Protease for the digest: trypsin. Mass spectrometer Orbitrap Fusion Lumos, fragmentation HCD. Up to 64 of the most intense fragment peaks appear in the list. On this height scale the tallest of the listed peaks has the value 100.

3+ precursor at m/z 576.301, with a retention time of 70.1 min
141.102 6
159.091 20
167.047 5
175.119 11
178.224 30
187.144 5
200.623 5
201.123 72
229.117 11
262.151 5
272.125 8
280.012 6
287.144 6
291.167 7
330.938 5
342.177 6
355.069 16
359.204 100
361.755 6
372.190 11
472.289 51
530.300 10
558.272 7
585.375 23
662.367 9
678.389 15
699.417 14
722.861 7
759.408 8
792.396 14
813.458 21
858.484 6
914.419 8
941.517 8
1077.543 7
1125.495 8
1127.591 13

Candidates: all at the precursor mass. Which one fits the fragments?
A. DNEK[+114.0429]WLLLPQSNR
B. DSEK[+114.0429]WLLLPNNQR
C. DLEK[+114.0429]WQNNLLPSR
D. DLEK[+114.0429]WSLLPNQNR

C
Matching b and y ions: 1 for A, 1 for B, 10 for C and 4 for D.

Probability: 0.99
Fragment assignments:
immonium W	159.09
y1	175.12
a2	201.12
b2	229.12
y2	262.15
y3-NH3	342.18
y3	359.20
int EK[+114.0429]	372.19
y4	472.29
y5	585.38
y6	699.42
y7	813.46
y8	941.52
b8-NH3	1125.50
y9	1127.59